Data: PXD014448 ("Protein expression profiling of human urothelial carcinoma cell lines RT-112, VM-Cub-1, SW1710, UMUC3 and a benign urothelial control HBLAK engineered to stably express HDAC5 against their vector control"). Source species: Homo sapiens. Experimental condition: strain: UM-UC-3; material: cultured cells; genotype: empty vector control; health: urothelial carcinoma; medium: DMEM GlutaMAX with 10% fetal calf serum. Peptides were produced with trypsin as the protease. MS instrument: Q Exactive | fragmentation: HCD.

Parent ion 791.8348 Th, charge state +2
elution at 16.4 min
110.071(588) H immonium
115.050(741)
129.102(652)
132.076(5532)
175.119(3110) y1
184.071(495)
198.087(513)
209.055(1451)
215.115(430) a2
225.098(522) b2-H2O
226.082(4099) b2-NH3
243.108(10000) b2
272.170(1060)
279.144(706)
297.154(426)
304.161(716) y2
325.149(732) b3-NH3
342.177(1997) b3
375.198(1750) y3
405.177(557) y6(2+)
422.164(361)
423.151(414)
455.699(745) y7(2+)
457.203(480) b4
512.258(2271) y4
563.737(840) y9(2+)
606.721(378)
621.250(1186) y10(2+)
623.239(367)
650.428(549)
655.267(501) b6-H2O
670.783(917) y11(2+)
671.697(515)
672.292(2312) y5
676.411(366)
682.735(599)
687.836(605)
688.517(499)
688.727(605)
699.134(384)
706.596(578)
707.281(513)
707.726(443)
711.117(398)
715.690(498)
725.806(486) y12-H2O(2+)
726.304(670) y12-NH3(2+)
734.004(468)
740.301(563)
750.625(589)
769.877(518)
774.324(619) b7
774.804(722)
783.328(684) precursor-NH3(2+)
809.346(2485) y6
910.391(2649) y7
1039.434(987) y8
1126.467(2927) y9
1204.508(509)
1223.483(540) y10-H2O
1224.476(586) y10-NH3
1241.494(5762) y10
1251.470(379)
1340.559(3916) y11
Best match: NQVDSETHC[Carbamidomethyl]HAER
Match confidence: 99%
Chemical formula: C61H95N23O25S | Theoretical neutral mass: 1581.6590 Da | Precursor error: -2.5 ppm | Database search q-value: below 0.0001 | Taxon: Homo sapiens | Neutral mass: 1581.655 Da | Order not shown by the fragments: N1-Q2